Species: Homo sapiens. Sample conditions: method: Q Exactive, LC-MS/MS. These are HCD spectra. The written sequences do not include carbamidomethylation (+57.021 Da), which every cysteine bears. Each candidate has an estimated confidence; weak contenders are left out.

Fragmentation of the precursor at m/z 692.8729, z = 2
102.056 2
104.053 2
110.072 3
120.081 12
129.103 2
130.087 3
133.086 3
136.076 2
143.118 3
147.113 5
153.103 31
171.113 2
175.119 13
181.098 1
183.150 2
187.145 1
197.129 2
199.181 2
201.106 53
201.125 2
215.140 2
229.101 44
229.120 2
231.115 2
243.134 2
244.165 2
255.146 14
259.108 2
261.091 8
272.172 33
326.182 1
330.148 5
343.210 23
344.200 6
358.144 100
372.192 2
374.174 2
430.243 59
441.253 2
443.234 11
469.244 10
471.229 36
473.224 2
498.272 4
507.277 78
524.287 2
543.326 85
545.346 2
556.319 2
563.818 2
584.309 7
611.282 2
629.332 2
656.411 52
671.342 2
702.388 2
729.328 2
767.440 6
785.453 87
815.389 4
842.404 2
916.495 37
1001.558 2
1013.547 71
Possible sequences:
1. (pyro)-QFIPMEIISAPR | confident, 99%
Mods: cyclisation to pyroglutamate on the N-terminus; Calculated mass: 1383.7221 Da; Precursor mass error: +6.6 ppm; Intensity explained: 89%; Cleavages seen: 10 of 11; Organism: Homo sapiens; Neutral mass: 1383.731 Da; Residues the ladder does not order: Q1-F2
Fragment matches: 102.056 (imm(E)), 104.053 (imm(M)), 120.081 (imm(F)), 175.119 (y1), 201.106 (internal-PM-28), 201.125 (internal-IS), 215.140 (internal-EI-28), 229.101 (internal-PM), 231.115 (a2), 243.134 (internal-EI), 255.146 (y2-17), 259.108 (b2), 261.091 (internal-ME), 272.172 (y2), 326.182 (y3-17), 343.210 (y3), 344.200 (a3), 358.144 (internal-PME), 372.192 (b3), 374.174 (internal-MEI), 430.243 (y4), 441.253 (a4), 469.244 (b4), 471.229 (internal-IPME), 498.272 (y9-18^2), 507.277 (y9^2), 543.326 (y5), 563.818 (y10^2), 584.309 (internal-PMEII), 656.411 (y6), 671.342 (internal-PMEIIS), 729.328 (b6), 767.440 (y7-18), 785.453 (y7), 916.495 (y8), 1013.547 (y9)